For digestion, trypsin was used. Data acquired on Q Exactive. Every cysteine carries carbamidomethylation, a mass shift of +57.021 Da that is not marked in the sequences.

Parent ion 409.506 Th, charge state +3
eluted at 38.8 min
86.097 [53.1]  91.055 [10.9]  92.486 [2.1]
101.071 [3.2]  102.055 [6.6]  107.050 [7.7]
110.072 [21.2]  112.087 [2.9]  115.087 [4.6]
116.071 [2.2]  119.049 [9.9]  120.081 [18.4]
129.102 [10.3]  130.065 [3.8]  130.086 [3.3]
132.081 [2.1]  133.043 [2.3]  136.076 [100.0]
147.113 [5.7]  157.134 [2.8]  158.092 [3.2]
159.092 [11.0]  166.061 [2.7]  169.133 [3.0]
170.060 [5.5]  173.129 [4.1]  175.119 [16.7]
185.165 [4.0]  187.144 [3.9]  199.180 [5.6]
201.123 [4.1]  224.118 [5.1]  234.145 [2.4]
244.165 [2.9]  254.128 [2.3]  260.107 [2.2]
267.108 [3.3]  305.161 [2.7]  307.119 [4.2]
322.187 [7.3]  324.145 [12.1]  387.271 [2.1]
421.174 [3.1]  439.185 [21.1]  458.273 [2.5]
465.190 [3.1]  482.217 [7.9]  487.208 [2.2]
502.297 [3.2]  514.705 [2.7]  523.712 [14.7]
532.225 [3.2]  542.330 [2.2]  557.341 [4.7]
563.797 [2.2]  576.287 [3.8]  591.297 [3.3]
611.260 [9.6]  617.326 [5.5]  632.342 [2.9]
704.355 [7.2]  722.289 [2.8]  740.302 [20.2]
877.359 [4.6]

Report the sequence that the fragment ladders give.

A precursor at m/z 409.506 with charge 3+ means a neutral mass of 1225.496 Da.

y ions: C-terminus first, starting mass water plus a proton (19.018):
y1 175.119: +156.101 = R
y2 322.187: +147.068 = F
y3 482.217: +160.030 = C(+57.02)
y4 611.260: +129.043 = E
y5 740.302: +129.042 = E
y6 877.359: +137.057 = H
Between the last y ion and the whole peptide (MH+): 349.14 = a gap consistent with W + Y

That gives {349.14}HEECFR; these steps do not settle the rest.

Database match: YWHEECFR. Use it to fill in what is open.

349.14: YW, 349.143 by calculation
Peptide mass: 1225.497 Da (calculated).

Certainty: 99%
Fragment ions: immonium E (102.055) | immonium H (110.072) | immonium R-NH3 (112.087) | immonium F (120.081) | immonium C(cam) (133.043) | immonium Y (136.076) | y1-NH3 (158.092) | immonium W (159.092) | y1 (175.119) | internal HE (267.108) | y2-NH3 (305.161) | y2 (322.187) | internal WH (324.145) | y6²⁺ (439.185) | y3-NH3 (465.190) | y3 (482.217) | b3 (487.208) | y7-NH3²⁺ (523.712) | y7²⁺ (532.225) | y4 (611.260) | y5-H2O (722.289) | y5 (740.302) | y6 (877.359)